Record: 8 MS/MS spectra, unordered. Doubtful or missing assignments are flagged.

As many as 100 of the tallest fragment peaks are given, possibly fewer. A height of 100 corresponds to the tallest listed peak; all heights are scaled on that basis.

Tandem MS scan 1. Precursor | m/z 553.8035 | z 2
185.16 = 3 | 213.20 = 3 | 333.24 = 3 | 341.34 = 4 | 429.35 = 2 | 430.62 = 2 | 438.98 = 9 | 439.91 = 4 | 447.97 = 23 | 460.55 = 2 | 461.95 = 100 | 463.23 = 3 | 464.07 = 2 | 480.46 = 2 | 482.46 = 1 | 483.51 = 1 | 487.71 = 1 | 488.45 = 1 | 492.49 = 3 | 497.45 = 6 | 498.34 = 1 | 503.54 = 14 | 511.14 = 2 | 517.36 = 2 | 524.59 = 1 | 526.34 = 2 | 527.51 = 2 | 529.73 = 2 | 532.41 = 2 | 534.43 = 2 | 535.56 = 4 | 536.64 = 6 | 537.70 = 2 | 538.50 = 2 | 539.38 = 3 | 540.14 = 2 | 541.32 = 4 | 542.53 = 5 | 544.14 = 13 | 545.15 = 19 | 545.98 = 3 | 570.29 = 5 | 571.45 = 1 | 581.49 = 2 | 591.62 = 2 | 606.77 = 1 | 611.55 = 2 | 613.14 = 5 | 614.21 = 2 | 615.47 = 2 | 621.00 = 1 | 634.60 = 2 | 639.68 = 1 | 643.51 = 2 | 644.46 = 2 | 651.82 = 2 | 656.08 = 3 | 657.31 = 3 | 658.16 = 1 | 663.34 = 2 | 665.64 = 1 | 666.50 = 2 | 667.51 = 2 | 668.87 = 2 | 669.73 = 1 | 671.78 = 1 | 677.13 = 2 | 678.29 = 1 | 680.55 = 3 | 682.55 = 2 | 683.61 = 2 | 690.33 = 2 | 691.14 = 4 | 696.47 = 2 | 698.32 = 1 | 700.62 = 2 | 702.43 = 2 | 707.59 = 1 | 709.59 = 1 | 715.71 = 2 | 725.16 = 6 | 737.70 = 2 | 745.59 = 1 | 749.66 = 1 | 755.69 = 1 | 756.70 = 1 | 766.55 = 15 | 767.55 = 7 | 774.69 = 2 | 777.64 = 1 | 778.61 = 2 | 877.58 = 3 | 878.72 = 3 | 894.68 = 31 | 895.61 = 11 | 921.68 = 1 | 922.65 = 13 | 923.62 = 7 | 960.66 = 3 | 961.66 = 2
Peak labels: {"y2": 333.24, "y4": 581.49, "y6": 766.55, "y7": 894.68, "y7++": 447.97, "b2": 213.20, "b3": 341.34, "b5": 526.34, "b8": 960.66, "y7-NH3": 877.58, "y7-H2O++": 438.98, "a2": 185.16, "prec-H2O++": 545.15, "y6 isotope": 767.55, "y7 isotope": 895.61, "b8 isotope": 961.66}
Possible identities: {"LVQGQTFWK": "95%"}
Precursor error: +0.4 ppm
Order not shown by the fragments: L1-V2, G4-Q5, T6-F7

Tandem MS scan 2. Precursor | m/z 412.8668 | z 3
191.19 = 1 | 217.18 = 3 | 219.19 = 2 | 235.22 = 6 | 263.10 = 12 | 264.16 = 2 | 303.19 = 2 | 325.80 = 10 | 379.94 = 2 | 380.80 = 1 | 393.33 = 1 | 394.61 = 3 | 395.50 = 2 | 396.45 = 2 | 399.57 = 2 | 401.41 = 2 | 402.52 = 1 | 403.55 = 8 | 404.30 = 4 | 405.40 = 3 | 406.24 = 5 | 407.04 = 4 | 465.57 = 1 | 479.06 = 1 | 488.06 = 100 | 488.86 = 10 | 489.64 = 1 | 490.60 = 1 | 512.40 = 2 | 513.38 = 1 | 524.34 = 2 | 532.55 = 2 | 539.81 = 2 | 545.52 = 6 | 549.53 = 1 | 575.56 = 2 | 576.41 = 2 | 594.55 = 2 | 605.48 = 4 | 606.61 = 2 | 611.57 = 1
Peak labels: {"y8++": 488.06, "y8+++": 325.80, "y9++": 545.52, "b2": 263.10, "a2": 235.22}
Possible identities: {"FDPSFMVTHR": "45%"}

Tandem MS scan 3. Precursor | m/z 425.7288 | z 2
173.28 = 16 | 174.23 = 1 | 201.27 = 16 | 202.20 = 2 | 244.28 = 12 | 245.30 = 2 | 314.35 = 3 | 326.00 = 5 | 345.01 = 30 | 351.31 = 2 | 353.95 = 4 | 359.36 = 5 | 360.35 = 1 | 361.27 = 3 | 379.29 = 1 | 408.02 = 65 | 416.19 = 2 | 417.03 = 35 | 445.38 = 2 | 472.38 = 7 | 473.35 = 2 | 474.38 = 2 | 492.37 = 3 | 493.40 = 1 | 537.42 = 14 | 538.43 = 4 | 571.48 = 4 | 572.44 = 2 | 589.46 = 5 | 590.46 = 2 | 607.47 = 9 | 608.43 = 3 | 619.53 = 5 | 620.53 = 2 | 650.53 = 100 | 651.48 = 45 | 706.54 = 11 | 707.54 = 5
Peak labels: none
Possible identities: unidentified

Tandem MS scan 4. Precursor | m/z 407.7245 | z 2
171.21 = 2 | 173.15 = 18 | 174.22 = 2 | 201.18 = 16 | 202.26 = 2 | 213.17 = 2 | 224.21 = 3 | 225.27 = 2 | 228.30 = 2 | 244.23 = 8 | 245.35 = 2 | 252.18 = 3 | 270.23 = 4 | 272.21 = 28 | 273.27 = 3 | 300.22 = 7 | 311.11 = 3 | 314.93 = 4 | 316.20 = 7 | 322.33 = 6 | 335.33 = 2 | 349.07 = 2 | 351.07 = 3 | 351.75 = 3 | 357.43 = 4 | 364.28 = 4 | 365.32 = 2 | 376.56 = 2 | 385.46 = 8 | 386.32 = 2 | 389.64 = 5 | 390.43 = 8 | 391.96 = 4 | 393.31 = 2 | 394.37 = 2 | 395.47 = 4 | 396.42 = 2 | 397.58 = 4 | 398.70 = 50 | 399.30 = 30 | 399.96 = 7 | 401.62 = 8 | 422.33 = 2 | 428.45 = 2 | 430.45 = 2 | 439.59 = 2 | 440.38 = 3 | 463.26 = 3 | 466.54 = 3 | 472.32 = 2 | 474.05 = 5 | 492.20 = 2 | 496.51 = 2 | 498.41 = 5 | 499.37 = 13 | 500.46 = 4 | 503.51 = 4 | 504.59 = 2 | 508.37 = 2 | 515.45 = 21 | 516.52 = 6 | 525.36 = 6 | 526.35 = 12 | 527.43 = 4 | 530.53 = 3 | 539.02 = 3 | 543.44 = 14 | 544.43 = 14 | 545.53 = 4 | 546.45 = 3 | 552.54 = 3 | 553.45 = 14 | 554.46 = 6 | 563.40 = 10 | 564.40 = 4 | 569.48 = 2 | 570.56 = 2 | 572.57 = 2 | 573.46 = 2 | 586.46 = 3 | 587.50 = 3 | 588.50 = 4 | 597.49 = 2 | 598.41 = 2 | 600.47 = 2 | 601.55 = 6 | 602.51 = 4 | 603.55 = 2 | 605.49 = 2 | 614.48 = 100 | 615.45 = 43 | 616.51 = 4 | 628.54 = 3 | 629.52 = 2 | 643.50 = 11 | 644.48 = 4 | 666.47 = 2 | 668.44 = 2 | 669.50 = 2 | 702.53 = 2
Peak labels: none
Possible identities: no confident match

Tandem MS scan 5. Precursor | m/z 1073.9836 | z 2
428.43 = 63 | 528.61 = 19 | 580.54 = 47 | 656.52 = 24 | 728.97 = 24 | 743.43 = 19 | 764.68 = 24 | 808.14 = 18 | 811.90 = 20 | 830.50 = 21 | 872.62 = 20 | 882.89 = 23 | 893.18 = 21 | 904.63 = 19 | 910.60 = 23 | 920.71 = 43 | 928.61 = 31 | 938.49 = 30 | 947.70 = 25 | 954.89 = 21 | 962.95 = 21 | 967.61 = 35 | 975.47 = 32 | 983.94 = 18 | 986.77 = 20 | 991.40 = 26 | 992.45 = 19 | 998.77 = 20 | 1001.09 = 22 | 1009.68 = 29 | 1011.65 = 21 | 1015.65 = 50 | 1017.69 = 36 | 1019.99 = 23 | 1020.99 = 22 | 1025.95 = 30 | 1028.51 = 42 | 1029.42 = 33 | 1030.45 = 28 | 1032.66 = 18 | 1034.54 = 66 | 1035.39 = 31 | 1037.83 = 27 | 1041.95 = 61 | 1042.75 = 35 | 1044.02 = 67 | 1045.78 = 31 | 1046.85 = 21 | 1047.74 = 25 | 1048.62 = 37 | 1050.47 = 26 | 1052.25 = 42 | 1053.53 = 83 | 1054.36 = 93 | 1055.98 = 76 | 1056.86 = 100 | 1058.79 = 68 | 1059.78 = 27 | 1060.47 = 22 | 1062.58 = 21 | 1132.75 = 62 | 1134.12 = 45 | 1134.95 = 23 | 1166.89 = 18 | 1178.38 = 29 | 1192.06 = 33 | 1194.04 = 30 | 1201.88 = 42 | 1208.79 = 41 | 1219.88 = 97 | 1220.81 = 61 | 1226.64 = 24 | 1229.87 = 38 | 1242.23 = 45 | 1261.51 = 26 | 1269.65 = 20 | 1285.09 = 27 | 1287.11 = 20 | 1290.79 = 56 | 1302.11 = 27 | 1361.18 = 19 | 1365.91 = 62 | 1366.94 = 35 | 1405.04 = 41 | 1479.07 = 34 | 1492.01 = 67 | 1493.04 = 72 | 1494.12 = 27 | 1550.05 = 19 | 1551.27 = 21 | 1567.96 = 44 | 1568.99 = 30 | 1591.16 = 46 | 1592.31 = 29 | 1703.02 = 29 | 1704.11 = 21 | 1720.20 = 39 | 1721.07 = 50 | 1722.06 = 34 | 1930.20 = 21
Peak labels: {"y5": 580.54, "y7": 764.68, "y11": 1194.04, "y13": 1365.91, "y14": 1479.07, "y15": 1550.05, "b15": 1567.96, "y13 isotope": 1366.94, "b15 isotope": 1568.99}
Possible identities: {"YM[+15.9949]SEAALGDANEDAIKQGTF": "35%"}

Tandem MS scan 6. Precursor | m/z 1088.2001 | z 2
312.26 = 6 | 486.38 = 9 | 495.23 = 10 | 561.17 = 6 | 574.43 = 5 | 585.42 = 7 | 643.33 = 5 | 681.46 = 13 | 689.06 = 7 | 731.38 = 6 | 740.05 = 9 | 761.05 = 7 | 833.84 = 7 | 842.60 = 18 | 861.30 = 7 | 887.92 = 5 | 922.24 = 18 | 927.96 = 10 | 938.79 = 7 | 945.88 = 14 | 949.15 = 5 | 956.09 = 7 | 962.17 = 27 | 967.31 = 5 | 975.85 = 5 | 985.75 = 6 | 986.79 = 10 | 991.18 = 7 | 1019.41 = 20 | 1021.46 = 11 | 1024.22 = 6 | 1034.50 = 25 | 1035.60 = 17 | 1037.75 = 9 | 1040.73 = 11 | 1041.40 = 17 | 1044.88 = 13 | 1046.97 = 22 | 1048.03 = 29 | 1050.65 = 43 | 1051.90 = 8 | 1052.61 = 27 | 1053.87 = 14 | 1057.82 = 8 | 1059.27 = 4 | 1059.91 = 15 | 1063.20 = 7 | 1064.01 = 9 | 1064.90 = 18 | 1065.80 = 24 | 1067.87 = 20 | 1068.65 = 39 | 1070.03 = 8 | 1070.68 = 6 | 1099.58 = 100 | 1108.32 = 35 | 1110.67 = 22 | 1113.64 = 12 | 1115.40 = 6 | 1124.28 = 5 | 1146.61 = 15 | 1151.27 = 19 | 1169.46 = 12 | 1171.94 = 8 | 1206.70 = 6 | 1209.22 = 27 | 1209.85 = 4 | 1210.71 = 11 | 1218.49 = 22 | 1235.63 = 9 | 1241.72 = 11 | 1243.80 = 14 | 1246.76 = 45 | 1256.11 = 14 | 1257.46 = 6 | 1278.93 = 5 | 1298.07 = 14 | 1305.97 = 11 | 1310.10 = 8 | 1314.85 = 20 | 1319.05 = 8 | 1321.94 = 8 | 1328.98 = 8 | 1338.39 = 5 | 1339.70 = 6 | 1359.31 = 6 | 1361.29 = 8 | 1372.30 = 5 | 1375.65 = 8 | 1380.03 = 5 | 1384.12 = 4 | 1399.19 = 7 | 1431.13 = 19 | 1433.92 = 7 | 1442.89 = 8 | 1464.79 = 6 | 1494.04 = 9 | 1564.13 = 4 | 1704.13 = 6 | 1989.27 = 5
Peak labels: none
Possible identities: no reliable match

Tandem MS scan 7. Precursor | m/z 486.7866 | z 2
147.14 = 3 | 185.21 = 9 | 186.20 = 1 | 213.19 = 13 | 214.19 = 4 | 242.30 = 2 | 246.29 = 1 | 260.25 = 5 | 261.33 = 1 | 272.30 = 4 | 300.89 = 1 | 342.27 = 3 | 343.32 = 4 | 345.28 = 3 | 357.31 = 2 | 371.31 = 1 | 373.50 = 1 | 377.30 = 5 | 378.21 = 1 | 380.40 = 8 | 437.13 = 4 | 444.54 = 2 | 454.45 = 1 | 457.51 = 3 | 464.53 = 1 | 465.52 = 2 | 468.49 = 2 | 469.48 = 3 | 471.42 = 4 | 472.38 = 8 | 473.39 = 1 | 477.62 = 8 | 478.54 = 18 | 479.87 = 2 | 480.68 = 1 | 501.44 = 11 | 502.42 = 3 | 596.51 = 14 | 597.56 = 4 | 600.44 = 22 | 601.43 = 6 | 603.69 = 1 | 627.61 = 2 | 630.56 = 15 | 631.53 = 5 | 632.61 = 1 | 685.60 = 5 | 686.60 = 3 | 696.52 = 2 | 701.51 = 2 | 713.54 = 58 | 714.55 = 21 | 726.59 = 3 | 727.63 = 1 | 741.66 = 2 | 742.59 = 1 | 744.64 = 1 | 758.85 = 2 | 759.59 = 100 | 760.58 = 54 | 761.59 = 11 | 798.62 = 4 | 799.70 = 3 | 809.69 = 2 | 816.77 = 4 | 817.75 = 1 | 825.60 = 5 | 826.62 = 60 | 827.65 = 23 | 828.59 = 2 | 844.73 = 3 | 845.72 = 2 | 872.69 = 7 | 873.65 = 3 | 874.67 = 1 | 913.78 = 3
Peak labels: {"y1": 147.14, "y2": 260.25, "y4": 501.44, "y5": 630.56, "b2": 343.32, "b3": 472.38, "b4": 600.44, "b5": 713.54, "b6": 826.62, "b3 isotope": 473.39, "y4 isotope": 502.42, "b4 isotope": 601.43, "y5 isotope": 631.53, "b5 isotope": 714.55, "b6 isotope": 827.65}
Possible identities: {"RWEQIIK": "90%"}
Precursor error: +3.5 ppm
Order not shown by the fragments: R1-W2

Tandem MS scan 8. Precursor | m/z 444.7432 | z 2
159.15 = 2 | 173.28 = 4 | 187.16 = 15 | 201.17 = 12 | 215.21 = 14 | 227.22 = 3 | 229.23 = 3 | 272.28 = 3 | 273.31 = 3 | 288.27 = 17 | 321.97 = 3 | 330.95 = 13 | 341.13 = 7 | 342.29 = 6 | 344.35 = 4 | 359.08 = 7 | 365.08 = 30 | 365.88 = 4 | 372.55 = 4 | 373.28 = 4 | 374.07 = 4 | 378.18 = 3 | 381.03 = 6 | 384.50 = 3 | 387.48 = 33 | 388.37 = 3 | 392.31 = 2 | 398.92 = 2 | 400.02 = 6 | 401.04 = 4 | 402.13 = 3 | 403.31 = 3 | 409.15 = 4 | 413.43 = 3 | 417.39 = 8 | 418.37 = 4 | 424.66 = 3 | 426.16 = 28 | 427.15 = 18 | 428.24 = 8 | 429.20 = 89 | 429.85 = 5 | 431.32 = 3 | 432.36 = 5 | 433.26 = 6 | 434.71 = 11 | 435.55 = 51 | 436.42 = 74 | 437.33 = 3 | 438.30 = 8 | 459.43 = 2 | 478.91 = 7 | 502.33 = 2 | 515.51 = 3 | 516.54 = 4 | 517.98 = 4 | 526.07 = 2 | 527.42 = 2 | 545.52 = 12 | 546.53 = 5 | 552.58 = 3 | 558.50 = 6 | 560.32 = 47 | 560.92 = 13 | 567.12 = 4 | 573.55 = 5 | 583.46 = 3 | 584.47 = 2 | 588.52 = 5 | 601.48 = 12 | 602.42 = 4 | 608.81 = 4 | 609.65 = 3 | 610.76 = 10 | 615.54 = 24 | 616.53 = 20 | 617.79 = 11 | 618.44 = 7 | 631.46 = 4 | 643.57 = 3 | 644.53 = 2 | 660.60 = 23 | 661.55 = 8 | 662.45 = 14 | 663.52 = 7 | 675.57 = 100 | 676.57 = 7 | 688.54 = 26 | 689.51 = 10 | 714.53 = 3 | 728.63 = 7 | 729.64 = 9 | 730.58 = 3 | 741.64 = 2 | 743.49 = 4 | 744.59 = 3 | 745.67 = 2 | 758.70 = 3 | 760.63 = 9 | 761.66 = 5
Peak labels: none
Possible identities: no reliable match

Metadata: Sampled organism(s): Selaginella moellendorffii. Peptides were produced with trypsin as the protease. The data come from Orbitrap Fusion Lumos. Fragments were measured at unit resolution, so match them within 0.5 m/z.